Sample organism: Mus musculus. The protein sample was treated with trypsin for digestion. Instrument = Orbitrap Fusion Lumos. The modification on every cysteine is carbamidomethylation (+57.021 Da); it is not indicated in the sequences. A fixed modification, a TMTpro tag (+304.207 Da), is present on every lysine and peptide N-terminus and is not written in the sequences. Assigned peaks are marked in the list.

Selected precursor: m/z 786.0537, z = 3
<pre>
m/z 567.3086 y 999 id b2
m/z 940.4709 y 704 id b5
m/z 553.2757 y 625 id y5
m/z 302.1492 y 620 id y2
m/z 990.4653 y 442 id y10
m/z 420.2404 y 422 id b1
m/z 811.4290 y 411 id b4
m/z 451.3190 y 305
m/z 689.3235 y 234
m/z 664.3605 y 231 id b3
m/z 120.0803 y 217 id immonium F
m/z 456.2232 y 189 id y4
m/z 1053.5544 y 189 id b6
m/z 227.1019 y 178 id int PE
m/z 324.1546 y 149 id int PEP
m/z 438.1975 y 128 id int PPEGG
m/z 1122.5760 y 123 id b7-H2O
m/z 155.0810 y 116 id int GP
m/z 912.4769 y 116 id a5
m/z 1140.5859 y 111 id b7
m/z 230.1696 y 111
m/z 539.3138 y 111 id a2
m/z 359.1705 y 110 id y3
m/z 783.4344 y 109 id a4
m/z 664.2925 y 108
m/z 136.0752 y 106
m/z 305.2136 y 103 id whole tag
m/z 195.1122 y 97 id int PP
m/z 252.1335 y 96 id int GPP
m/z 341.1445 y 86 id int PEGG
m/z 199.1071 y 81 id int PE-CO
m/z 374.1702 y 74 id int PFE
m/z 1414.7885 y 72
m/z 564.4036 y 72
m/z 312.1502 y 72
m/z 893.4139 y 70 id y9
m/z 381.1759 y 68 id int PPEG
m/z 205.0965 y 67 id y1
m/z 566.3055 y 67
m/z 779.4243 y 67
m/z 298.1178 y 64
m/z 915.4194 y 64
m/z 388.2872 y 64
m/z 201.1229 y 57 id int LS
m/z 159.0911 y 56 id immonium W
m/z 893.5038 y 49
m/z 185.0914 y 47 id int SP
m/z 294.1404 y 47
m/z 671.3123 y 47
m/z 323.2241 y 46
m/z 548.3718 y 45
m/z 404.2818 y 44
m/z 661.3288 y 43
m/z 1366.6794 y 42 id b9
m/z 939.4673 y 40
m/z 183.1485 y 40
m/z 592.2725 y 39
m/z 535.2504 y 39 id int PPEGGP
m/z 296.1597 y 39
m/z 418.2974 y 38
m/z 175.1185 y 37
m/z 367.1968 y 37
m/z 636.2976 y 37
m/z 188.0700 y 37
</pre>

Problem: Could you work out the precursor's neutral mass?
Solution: Multiplying (m/z − 1.00728) by 3 gives a neutral mass of 2355.139 Da.

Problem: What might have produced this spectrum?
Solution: DFPFELSPEPPEGGPPGPW
Match confidence: 99%

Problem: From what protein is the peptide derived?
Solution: N-terminal kinase-like protein (Scyl1, Q9EQC5), residues 11 to 29.

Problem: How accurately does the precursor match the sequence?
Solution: Theory gives m/z 786.0534; the error is then +0.4 ppm.

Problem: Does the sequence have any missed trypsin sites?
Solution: Missed sites: 0.

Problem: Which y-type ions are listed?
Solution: y1, y2, y3, y4, y5, y9 and y10.